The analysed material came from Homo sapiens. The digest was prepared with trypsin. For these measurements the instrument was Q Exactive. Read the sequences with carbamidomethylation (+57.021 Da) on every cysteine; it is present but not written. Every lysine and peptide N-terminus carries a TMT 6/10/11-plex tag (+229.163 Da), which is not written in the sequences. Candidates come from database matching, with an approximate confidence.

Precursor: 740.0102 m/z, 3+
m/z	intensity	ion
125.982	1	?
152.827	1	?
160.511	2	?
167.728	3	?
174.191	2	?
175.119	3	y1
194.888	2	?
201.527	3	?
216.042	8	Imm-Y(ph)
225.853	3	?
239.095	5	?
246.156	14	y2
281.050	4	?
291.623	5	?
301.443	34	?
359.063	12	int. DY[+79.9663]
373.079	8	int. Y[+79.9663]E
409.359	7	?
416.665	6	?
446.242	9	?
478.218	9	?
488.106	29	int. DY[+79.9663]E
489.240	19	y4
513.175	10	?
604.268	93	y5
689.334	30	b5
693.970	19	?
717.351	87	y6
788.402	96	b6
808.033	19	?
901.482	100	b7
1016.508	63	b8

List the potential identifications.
{"AEDGSVIDY[+79.9663]ELIDQDAR": "99%"}